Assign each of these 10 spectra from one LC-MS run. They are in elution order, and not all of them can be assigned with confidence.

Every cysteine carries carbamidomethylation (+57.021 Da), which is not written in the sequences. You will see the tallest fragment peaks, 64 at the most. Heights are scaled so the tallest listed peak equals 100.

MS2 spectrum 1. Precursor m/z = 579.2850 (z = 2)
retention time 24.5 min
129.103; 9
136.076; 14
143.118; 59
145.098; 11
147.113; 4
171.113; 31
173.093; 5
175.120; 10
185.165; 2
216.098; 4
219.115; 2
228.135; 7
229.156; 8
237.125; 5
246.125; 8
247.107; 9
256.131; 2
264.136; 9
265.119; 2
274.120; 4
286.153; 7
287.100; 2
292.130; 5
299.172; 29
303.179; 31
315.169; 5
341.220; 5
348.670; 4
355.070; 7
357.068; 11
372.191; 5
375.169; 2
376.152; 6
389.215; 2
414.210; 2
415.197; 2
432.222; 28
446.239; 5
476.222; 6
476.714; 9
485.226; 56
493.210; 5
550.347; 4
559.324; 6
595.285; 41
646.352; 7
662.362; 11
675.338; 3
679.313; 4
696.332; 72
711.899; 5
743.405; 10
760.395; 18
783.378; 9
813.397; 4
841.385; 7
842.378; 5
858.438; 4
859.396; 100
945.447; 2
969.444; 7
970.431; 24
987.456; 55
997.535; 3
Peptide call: AVQYTYEQR (0.99)
Explained peaks:
129.103; 9 (unknown)
136.076; 14 (imm(Y))
143.118; 59 (a2)
145.098; 11 (unknown)
147.113; 4 (unknown)
171.113; 31 (b2)
173.093; 5 (unknown)
175.120; 10 (y1)
185.165; 2 (unknown)
216.098; 4 (unknown)
219.115; 2 (unknown)
228.135; 7 (internal-VQ)
229.156; 8 (unknown)
237.125; 5 (internal-YT-28)
246.125; 8 (unknown)
247.107; 9 (internal-YT-18)
256.131; 2 (unknown)
264.136; 9 (internal-QY-28)
265.119; 2 (internal-YT)
274.120; 4 (unknown)
286.153; 7 (y2-17)
287.100; 2 (unknown)
292.130; 5 (internal-QY)
299.172; 29 (b3)
303.179; 31 (y2)
315.169; 5 (unknown)
341.220; 5 (unknown)
348.670; 4 (y5^2)
355.070; 7 (unknown)
357.068; 11 (unknown)
372.191; 5 (unknown)
375.169; 2 (unknown)
376.152; 6 (unknown)
389.215; 2 (unknown)
414.210; 2 (y3-18)
415.197; 2 (y3-17)
432.222; 28 (y3)
446.239; 5 (unknown)
476.222; 6 (unknown)
476.714; 9 (unknown)
485.226; 56 (y7-18^2)
493.210; 5 (unknown)
550.347; 4 (unknown)
559.324; 6 (unknown)
595.285; 41 (y4)
646.352; 7 (unknown)
662.362; 11 (unknown)
675.338; 3 (unknown)
679.313; 4 (y5-17)
696.332; 72 (y5)
711.899; 5 (unknown)
743.405; 10 (unknown)
760.395; 18 (unknown)
783.378; 9 (unknown)
813.397; 4 (unknown)
841.385; 7 (y6-18)
842.378; 5 (y6-17)
858.438; 4 (unknown)
859.396; 100 (y6)
945.447; 2 (unknown)
969.444; 7 (y7-18)
970.431; 24 (y7-17)
987.456; 55 (y7)
997.535; 3 (unknown)

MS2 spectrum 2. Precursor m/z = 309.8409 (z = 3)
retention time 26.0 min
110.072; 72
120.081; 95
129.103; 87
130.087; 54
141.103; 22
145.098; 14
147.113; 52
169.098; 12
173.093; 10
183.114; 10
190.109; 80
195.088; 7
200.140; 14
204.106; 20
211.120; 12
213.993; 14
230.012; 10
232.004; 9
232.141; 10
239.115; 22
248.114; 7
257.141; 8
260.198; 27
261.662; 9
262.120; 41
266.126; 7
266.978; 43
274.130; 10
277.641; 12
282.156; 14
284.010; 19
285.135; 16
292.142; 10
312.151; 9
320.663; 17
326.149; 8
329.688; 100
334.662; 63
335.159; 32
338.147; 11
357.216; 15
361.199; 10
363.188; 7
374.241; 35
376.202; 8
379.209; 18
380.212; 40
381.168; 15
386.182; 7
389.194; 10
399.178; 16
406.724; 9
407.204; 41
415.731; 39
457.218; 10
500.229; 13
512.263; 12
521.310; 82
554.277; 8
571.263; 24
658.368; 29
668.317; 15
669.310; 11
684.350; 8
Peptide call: PATHFNLK (0.99)
Explained peaks:
110.072; 72 (imm(H))
120.081; 95 (imm(F))
129.103; 87 (y1-18)
130.087; 54 (y1-17)
141.103; 22 (a2)
145.098; 14 (internal-AT-28)
147.113; 52 (y1)
169.098; 12 (b2)
173.093; 10 (internal-AT)
183.114; 10 (unknown)
190.109; 80 (unknown)
195.088; 7 (unknown)
200.140; 14 (unknown)
204.106; 20 (b4^2)
211.120; 12 (internal-TH-28)
213.993; 14 (unknown)
230.012; 10 (unknown)
232.004; 9 (unknown)
232.141; 10 (unknown)
239.115; 22 (internal-TH)
248.114; 7 (unknown)
257.141; 8 (internal-HF-28)
260.198; 27 (y2)
261.662; 9 (unknown)
262.120; 41 (internal-FN)
266.126; 7 (unknown)
266.978; 43 (unknown)
274.130; 10 (unknown)
277.641; 12 (b5^2)
282.156; 14 (unknown)
284.010; 19 (unknown)
285.135; 16 (internal-HF)
292.142; 10 (unknown)
312.151; 9 (unknown)
320.663; 17 (unknown)
326.149; 8 (b6-17^2)
329.688; 100 (y5^2)
334.662; 63 (b6^2)
335.159; 32 (unknown)
338.147; 11 (unknown)
357.216; 15 (y3-17)
361.199; 10 (unknown)
363.188; 7 (unknown)
374.241; 35 (y3)
376.202; 8 (unknown)
379.209; 18 (a4)
380.212; 40 (y6^2)
381.168; 15 (unknown)
386.182; 7 (internal-THF)
389.194; 10 (b4-18)
399.178; 16 (internal-HFN)
406.724; 9 (y7-18^2)
407.204; 41 (b4)
415.731; 39 (y7^2)
457.218; 10 (internal-ATHF)
500.229; 13 (internal-THFN)
512.263; 12 (internal-HFNL)
521.310; 82 (y4)
554.277; 8 (b5)
571.263; 24 (unknown)
658.368; 29 (y5)
668.317; 15 (b6)
669.310; 11 (unknown)
684.350; 8 (unknown)

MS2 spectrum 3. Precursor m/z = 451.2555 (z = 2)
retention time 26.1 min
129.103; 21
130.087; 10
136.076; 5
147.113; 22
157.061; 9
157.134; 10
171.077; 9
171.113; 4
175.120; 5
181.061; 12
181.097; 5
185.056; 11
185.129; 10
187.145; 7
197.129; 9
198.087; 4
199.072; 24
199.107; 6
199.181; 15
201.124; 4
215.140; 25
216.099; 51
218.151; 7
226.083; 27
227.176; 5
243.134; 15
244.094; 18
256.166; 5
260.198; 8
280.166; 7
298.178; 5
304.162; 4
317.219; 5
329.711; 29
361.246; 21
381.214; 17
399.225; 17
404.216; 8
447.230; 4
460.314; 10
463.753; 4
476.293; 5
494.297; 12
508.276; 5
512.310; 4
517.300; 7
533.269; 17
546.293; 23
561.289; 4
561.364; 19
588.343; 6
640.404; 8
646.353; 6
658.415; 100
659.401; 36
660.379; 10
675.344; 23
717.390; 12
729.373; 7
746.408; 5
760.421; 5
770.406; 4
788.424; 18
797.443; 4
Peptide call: N(deam)QPTVTIK (0.65); or NQ(deam)PTVTIK (0.30)
Explained peaks (first sequence):
129.103; 21 (y1-18)
130.087; 10 (y1-17)
136.076; 5 (unknown)
147.113; 22 (y1)
157.061; 9 (unknown)
157.134; 10 (unknown)
171.077; 9 (unknown)
171.113; 4 (unknown)
175.120; 5 (unknown)
181.061; 12 (unknown)
181.097; 5 (unknown)
185.056; 11 (unknown)
185.129; 10 (unknown)
187.145; 7 (unknown)
197.129; 9 (unknown)
198.087; 4 (unknown)
199.072; 24 (unknown)
199.107; 6 (unknown)
199.181; 15 (unknown)
201.124; 4 (unknown)
215.140; 25 (unknown)
216.099; 51 (a2)
218.151; 7 (unknown)
226.083; 27 (b2-18)
227.176; 5 (unknown)
243.134; 15 (unknown)
244.094; 18 (b2)
256.166; 5 (unknown)
260.198; 8 (y2)
280.166; 7 (internal-PTV-18)
298.178; 5 (internal-PTV)
304.162; 4 (unknown)
317.219; 5 (unknown)
329.711; 29 (y6^2)
361.246; 21 (y3)
381.214; 17 (unknown)
399.225; 17 (internal-PTVT)
404.216; 8 (unknown)
447.230; 4 (unknown)
460.314; 10 (y4)
463.753; 4 (unknown)
476.293; 5 (unknown)
494.297; 12 (unknown)
508.276; 5 (unknown)
512.310; 4 (internal-PTVTI)
517.300; 7 (unknown)
533.269; 17 (unknown)
546.293; 23 (unknown)
561.289; 4 (unknown)
561.364; 19 (y5)
588.343; 6 (unknown)
640.404; 8 (y6-18)
646.353; 6 (unknown)
658.415; 100 (y6)
659.401; 36 (unknown)
660.379; 10 (unknown)
675.344; 23 (unknown)
717.390; 12 (unknown)
729.373; 7 (unknown)
746.408; 5 (unknown)
760.421; 5 (unknown)
770.406; 4 (unknown)
788.424; 18 (unknown)
797.443; 4 (unknown)

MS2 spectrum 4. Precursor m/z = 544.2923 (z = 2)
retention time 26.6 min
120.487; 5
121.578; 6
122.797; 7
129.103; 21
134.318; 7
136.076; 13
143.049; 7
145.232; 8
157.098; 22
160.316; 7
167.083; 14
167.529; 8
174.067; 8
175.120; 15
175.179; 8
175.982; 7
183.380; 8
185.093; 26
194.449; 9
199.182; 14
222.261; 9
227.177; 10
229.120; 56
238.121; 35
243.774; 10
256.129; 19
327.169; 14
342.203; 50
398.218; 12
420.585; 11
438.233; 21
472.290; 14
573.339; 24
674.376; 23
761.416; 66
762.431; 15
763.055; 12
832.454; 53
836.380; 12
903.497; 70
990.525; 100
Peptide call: PSAASTTSIPR (0.99)
Explained peaks:
120.487; 5 (unknown)
121.578; 6 (unknown)
122.797; 7 (unknown)
129.103; 21 (unknown)
134.318; 7 (unknown)
136.076; 13 (unknown)
143.049; 7 (unknown)
145.232; 8 (unknown)
157.098; 22 (a2)
160.316; 7 (unknown)
167.083; 14 (b2-18)
167.529; 8 (unknown)
174.067; 8 (unknown)
175.120; 15 (y1)
175.179; 8 (unknown)
175.982; 7 (unknown)
183.380; 8 (unknown)
185.093; 26 (b2)
194.449; 9 (unknown)
199.182; 14 (unknown)
222.261; 9 (unknown)
227.177; 10 (unknown)
229.120; 56 (unknown)
238.121; 35 (b3-18)
243.774; 10 (unknown)
256.129; 19 (b3)
327.169; 14 (b4)
342.203; 50 (unknown)
398.218; 12 (unknown)
420.585; 11 (unknown)
438.233; 21 (unknown)
472.290; 14 (y4)
573.339; 24 (y5)
674.376; 23 (y6)
761.416; 66 (y7)
762.431; 15 (unknown)
763.055; 12 (unknown)
832.454; 53 (y8)
836.380; 12 (unknown)
903.497; 70 (y9)
990.525; 100 (y10)

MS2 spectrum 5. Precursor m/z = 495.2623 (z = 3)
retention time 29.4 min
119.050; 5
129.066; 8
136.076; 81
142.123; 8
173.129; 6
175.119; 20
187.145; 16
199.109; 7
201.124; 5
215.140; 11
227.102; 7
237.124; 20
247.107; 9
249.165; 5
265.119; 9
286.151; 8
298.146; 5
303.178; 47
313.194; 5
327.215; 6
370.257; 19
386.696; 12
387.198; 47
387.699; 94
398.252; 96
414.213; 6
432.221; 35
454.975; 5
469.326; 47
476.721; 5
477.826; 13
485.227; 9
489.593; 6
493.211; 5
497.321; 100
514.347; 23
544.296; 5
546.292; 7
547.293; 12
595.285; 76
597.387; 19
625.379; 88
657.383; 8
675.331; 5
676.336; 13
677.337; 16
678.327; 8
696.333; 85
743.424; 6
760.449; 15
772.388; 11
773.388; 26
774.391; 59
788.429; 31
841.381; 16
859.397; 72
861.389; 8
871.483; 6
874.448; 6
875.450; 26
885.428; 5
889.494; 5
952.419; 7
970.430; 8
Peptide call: RIGAVQYTYEQR (0.99)
Explained peaks:
119.050; 5 (unknown)
129.066; 8 (internal-GA)
136.076; 81 (imm(Y))
142.123; 8 (unknown)
173.129; 6 (unknown)
175.119; 20 (y1)
187.145; 16 (unknown)
199.109; 7 (unknown)
201.124; 5 (unknown)
215.140; 11 (unknown)
227.102; 7 (unknown)
237.124; 20 (internal-YT-28)
247.107; 9 (internal-YT-18)
249.165; 5 (b5^2)
265.119; 9 (internal-YT)
286.151; 8 (y2-17)
298.146; 5 (y4^2)
303.178; 47 (y2)
313.194; 5 (b6^2)
327.215; 6 (b3)
370.257; 19 (a4)
386.696; 12 (unknown)
387.198; 47 (unknown)
387.699; 94 (unknown)
398.252; 96 (b4)
414.213; 6 (y3-18)
432.221; 35 (y3)
454.975; 5 (unknown)
469.326; 47 (a5)
476.721; 5 (unknown)
477.826; 13 (unknown)
485.227; 9 (y7-18^2)
489.593; 6 (unknown)
493.211; 5 (unknown)
497.321; 100 (b5)
514.347; 23 (unknown)
544.296; 5 (unknown)
546.292; 7 (unknown)
547.293; 12 (unknown)
595.285; 76 (y4)
597.387; 19 (a6)
625.379; 88 (b6)
657.383; 8 (unknown)
675.331; 5 (unknown)
676.336; 13 (unknown)
677.337; 16 (unknown)
678.327; 8 (y5-18)
696.333; 85 (y5)
743.424; 6 (unknown)
760.449; 15 (unknown)
772.388; 11 (unknown)
773.388; 26 (unknown)
774.391; 59 (unknown)
788.429; 31 (unknown)
841.381; 16 (y6-18)
859.397; 72 (y6)
861.389; 8 (unknown)
871.483; 6 (b8-18)
874.448; 6 (unknown)
875.450; 26 (unknown)
885.428; 5 (unknown)
889.494; 5 (b8)
952.419; 7 (unknown)
970.430; 8 (y7-17)

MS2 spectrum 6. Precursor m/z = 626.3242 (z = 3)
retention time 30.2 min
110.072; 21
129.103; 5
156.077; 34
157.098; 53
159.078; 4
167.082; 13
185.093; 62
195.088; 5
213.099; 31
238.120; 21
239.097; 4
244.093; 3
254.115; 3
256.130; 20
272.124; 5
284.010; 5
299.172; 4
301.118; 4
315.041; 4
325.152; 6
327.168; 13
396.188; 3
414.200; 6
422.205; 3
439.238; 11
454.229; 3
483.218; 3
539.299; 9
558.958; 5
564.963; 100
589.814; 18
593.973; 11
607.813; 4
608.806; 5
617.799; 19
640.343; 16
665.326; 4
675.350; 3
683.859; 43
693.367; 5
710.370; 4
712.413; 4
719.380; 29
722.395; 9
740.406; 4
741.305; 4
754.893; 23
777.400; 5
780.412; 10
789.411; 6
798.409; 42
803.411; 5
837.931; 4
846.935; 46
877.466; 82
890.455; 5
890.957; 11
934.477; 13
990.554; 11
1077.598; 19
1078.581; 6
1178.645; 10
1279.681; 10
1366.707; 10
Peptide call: PSPSAASTTSIPRPQSVGH (0.99)
Explained peaks:
110.072; 21 (imm(H))
129.103; 5 (unknown)
156.077; 34 (y1)
157.098; 53 (a2)
159.078; 4 (internal-SA)
167.082; 13 (b2-18)
185.093; 62 (b2)
195.088; 5 (y2-18)
213.099; 31 (y2)
238.120; 21 (internal-PSA-18)
239.097; 4 (unknown)
244.093; 3 (unknown)
254.115; 3 (internal-SPS-18)
256.130; 20 (internal-PSA)
272.124; 5 (internal-SPS)
284.010; 5 (unknown)
299.172; 4 (unknown)
301.118; 4 (unknown)
315.041; 4 (unknown)
325.152; 6 (unknown)
327.168; 13 (internal-PSAA)
396.188; 3 (unknown)
414.200; 6 (internal-PSAAS)
422.205; 3 (b5-18)
439.238; 11 (y8^2)
454.229; 3 (unknown)
483.218; 3 (unknown)
539.299; 9 (y10^2)
558.958; 5 (unknown)
564.963; 100 (y17^3)
589.814; 18 (y11^2)
593.973; 11 (y18^3)
607.813; 4 (unknown)
608.806; 5 (unknown)
617.799; 19 (unknown)
640.343; 16 (y12^2)
665.326; 4 (unknown)
675.350; 3 (y13-17^2)
683.859; 43 (y13^2)
693.367; 5 (unknown)
710.370; 4 (y14-18^2)
712.413; 4 (unknown)
719.380; 29 (y14^2)
722.395; 9 (unknown)
740.406; 4 (unknown)
741.305; 4 (unknown)
754.893; 23 (y15^2)
777.400; 5 (unknown)
780.412; 10 (y7)
789.411; 6 (y16-18^2)
798.409; 42 (y16^2)
803.411; 5 (unknown)
837.931; 4 (y17-18^2)
846.935; 46 (y17^2)
877.466; 82 (y8)
890.455; 5 (y18^2)
890.957; 11 (y18^2 iso1)
934.477; 13 (unknown)
990.554; 11 (y9)
1077.598; 19 (y10)
1078.581; 6 (unknown)
1178.645; 10 (y11)
1279.681; 10 (y12)
1366.707; 10 (y13)

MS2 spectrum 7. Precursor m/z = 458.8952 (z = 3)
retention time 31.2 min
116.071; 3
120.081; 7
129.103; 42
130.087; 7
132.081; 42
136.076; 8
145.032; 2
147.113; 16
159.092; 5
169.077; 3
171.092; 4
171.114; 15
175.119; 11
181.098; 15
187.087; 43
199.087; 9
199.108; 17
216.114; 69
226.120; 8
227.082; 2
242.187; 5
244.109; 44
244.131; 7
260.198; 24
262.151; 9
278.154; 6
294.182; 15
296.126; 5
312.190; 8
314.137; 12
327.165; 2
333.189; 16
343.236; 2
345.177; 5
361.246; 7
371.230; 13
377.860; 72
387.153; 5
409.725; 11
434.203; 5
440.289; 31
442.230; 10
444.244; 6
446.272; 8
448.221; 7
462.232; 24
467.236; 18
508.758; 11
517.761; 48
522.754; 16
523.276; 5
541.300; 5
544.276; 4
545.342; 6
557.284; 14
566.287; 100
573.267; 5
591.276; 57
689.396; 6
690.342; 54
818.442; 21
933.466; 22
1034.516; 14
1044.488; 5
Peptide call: GWPTDKVEEASR (0.99)
Explained peaks:
116.071; 3 (unknown)
120.081; 7 (unknown)
129.103; 42 (unknown)
130.087; 7 (unknown)
132.081; 42 (unknown)
136.076; 8 (unknown)
145.032; 2 (unknown)
147.113; 16 (unknown)
159.092; 5 (imm(W))
169.077; 3 (unknown)
171.092; 4 (unknown)
171.114; 15 (internal-PT-28)
175.119; 11 (y1)
181.098; 15 (internal-PT-18)
187.087; 43 (unknown)
199.087; 9 (unknown)
199.108; 17 (internal-PT)
216.114; 69 (a2)
226.120; 8 (unknown)
227.082; 2 (unknown)
242.187; 5 (unknown)
244.109; 44 (b2)
244.131; 7 (internal-DK)
260.198; 24 (unknown)
262.151; 9 (y2)
278.154; 6 (unknown)
294.182; 15 (unknown)
296.126; 5 (internal-PTD-18)
312.190; 8 (unknown)
314.137; 12 (internal-PTD)
327.165; 2 (internal-TDK-18)
333.189; 16 (y3)
343.236; 2 (unknown)
345.177; 5 (internal-TDK)
361.246; 7 (unknown)
371.230; 13 (unknown)
377.860; 72 (y10^3)
387.153; 5 (unknown)
409.725; 11 (y7^2)
434.203; 5 (unknown)
440.289; 31 (unknown)
442.230; 10 (internal-PTDK)
444.244; 6 (internal-TDKV)
446.272; 8 (unknown)
448.221; 7 (b8-18^2)
462.232; 24 (y4)
467.236; 18 (y8^2)
508.758; 11 (y9-18^2)
517.761; 48 (y9^2)
522.754; 16 (unknown)
523.276; 5 (unknown)
541.300; 5 (internal-PTDKV)
544.276; 4 (unknown)
545.342; 6 (unknown)
557.284; 14 (y10-18^2)
566.287; 100 (y10^2)
573.267; 5 (y5-18)
591.276; 57 (y5)
689.396; 6 (unknown)
690.342; 54 (y6)
818.442; 21 (y7)
933.466; 22 (y8)
1034.516; 14 (y9)
1044.488; 5 (unknown)

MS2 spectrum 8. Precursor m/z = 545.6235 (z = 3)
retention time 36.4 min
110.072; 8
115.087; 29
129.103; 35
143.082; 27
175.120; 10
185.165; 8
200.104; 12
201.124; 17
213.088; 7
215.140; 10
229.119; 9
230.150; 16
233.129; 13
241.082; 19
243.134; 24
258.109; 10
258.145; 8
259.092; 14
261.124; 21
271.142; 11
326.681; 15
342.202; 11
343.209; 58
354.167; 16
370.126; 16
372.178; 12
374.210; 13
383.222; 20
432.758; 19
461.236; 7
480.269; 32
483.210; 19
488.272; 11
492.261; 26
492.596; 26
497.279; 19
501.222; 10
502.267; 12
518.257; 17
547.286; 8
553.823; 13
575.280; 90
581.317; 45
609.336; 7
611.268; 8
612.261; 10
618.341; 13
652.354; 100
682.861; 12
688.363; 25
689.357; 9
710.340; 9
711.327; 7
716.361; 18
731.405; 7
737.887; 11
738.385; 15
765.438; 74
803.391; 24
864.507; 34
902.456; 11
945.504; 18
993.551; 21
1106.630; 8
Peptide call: AAQEELEVIATHPAR (0.99)
Explained peaks:
110.072; 8 (imm(H))
115.087; 29 (a2)
129.103; 35 (unknown)
143.082; 27 (b2)
175.120; 10 (y1)
185.165; 8 (unknown)
200.104; 12 (internal-AQ)
201.124; 17 (internal-EV-28)
213.088; 7 (unknown)
215.140; 10 (internal-EL-28)
229.119; 9 (internal-EV)
230.150; 16 (unknown)
233.129; 13 (unknown)
241.082; 19 (internal-EE-18)
243.134; 24 (internal-EL)
258.109; 10 (internal-QE)
258.145; 8 (unknown)
259.092; 14 (internal-EE)
261.124; 21 (unknown)
271.142; 11 (b3)
326.681; 15 (y6^2)
342.202; 11 (internal-LEV)
343.209; 58 (y3)
354.167; 16 (internal-EEL-18)
370.126; 16 (unknown)
372.178; 12 (internal-EEL)
374.210; 13 (unknown)
383.222; 20 (y7^2)
432.758; 19 (y8^2)
461.236; 7 (unknown)
480.269; 32 (y4)
483.210; 19 (unknown)
488.272; 11 (y9-18^2)
492.261; 26 (unknown)
492.596; 26 (unknown)
497.279; 19 (y9^2)
501.222; 10 (internal-EELE)
502.267; 12 (unknown)
518.257; 17 (unknown)
547.286; 8 (unknown)
553.823; 13 (y10^2)
575.280; 90 (unknown)
581.317; 45 (y5)
609.336; 7 (y11-18^2)
611.268; 8 (unknown)
612.261; 10 (unknown)
618.341; 13 (y11^2)
652.354; 100 (y6)
682.861; 12 (y12^2)
688.363; 25 (unknown)
689.357; 9 (unknown)
710.340; 9 (unknown)
711.327; 7 (unknown)
716.361; 18 (unknown)
731.405; 7 (unknown)
737.887; 11 (y13-18^2)
738.385; 15 (y13-17^2)
765.438; 74 (y7)
803.391; 24 (unknown)
864.507; 34 (y8)
902.456; 11 (unknown)
945.504; 18 (unknown)
993.551; 21 (y9)
1106.630; 8 (y10)

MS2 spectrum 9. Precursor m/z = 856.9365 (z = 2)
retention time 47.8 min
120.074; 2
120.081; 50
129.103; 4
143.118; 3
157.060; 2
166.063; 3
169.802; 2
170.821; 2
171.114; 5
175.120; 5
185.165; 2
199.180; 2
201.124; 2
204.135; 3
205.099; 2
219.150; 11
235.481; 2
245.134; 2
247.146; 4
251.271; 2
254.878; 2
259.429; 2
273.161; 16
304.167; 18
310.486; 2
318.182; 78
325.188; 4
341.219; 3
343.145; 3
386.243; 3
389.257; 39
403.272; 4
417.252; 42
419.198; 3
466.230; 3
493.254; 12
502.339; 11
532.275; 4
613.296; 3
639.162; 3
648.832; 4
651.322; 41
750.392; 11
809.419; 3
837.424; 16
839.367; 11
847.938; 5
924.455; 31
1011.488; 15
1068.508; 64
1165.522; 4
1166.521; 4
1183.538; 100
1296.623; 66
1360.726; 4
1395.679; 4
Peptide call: IGFVIDGSSSVGTGNFR (0.99)
Explained peaks:
120.074; 2 (unknown)
120.081; 50 (imm(F))
129.103; 4 (unknown)
143.118; 3 (a2)
157.060; 2 (unknown)
166.063; 3 (unknown)
169.802; 2 (unknown)
170.821; 2 (unknown)
171.114; 5 (b2)
175.120; 5 (y1)
185.165; 2 (unknown)
199.180; 2 (unknown)
201.124; 2 (unknown)
204.135; 3 (unknown)
205.099; 2 (internal-GF)
219.150; 11 (internal-FV-28)
235.481; 2 (unknown)
245.134; 2 (unknown)
247.146; 4 (internal-FV)
251.271; 2 (unknown)
254.878; 2 (unknown)
259.429; 2 (unknown)
273.161; 16 (unknown)
304.167; 18 (internal-GFV)
310.486; 2 (unknown)
318.182; 78 (b3)
325.188; 4 (unknown)
341.219; 3 (unknown)
343.145; 3 (unknown)
386.243; 3 (unknown)
389.257; 39 (a4)
403.272; 4 (unknown)
417.252; 42 (b4)
419.198; 3 (unknown)
466.230; 3 (unknown)
493.254; 12 (y4)
502.339; 11 (unknown)
532.275; 4 (unknown)
613.296; 3 (unknown)
639.162; 3 (unknown)
648.832; 4 (unknown)
651.322; 41 (y6)
750.392; 11 (y7)
809.419; 3 (unknown)
837.424; 16 (y8)
839.367; 11 (unknown)
847.938; 5 (prec-18^2)
924.455; 31 (y9)
1011.488; 15 (y10)
1068.508; 64 (y11)
1165.522; 4 (y12-18)
1166.521; 4 (y12-17)
1183.538; 100 (y12)
1296.623; 66 (y13)
1360.726; 4 (unknown)
1395.679; 4 (y14)

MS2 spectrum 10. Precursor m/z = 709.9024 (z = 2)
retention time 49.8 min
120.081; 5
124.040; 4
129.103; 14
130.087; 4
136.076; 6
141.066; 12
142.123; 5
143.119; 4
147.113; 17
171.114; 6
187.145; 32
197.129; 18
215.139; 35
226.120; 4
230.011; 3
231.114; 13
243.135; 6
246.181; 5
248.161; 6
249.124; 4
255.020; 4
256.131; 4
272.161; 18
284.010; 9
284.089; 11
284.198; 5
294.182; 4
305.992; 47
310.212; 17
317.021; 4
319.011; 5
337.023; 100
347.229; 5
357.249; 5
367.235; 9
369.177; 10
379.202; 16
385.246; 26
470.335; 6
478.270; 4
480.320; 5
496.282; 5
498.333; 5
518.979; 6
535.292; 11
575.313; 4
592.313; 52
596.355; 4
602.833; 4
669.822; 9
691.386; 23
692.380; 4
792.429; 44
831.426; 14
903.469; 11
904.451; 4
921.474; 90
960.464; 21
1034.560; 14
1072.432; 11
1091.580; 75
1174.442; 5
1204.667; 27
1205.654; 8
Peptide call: LTLGIETVGGVMTK (0.99)
Explained peaks:
120.081; 5 (unknown)
124.040; 4 (unknown)
129.103; 14 (y1-18)
130.087; 4 (y1-17)
136.076; 6 (unknown)
141.066; 12 (unknown)
142.123; 5 (unknown)
143.119; 4 (internal-LG-28)
147.113; 17 (y1)
171.114; 6 (internal-LG)
187.145; 32 (a2)
197.129; 18 (b2-18)
215.139; 35 (b2)
226.120; 4 (unknown)
230.011; 3 (unknown)
231.114; 13 (unknown)
243.135; 6 (internal-IE)
246.181; 5 (unknown)
248.161; 6 (y2)
249.124; 4 (unknown)
255.020; 4 (unknown)
256.131; 4 (unknown)
272.161; 18 (internal-TLG)
284.010; 9 (unknown)
284.089; 11 (unknown)
284.198; 5 (internal-LGI)
294.182; 4 (unknown)
305.992; 47 (unknown)
310.212; 17 (b3-18)
317.021; 4 (unknown)
319.011; 5 (unknown)
337.023; 100 (unknown)
347.229; 5 (unknown)
357.249; 5 (a4)
367.235; 9 (b4-18)
369.177; 10 (unknown)
379.202; 16 (y3)
385.246; 26 (b4)
470.335; 6 (a5)
478.270; 4 (y4)
480.320; 5 (b5-18)
496.282; 5 (unknown)
498.333; 5 (b5)
518.979; 6 (unknown)
535.292; 11 (y5)
575.313; 4 (unknown)
592.313; 52 (y6)
596.355; 4 (unknown)
602.833; 4 (y12^2)
669.822; 9 (unknown)
691.386; 23 (y7)
692.380; 4 (unknown)
792.429; 44 (y8)
831.426; 14 (unknown)
903.469; 11 (y9-18)
904.451; 4 (y9-17)
921.474; 90 (y9)
960.464; 21 (unknown)
1034.560; 14 (y10)
1072.432; 11 (unknown)
1091.580; 75 (y11)
1174.442; 5 (unknown)
1204.667; 27 (y12)
1205.654; 8 (unknown)

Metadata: Sample organism: Homo sapiens. Ions fragmented via HCD.